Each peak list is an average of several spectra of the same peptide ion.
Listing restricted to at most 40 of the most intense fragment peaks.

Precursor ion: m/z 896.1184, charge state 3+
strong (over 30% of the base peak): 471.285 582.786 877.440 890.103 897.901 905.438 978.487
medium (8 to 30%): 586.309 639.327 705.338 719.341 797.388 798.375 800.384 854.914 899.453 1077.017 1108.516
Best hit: SLVAYHEVGHAIC(cam)GTLTPGHDPVQK
Probability: 99%
PTMs: carbamidomethylation on C13 | Calculated mass: 2685.3333 Da | Intensity explained: 89% | Order not shown by the fragments: S1-Y5, H6-E7, G9-H10, G14-T15, P18-H20, P22-K25
Assignments:
471.29	y4
582.79	b11++
586.31	y5
639.33	b12++
705.34	y13++
719.34	b13++
797.39	y15++
798.38	b15++
800.38	b7
854.91	b16++
877.44	y8
890.10	parent-H2O+++
899.45	b8
905.44	b17++
978.49	y9
1077.02	y20++
1108.52	b21++

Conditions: Sample origin: Zea mays. Precursor fragmentation: CID.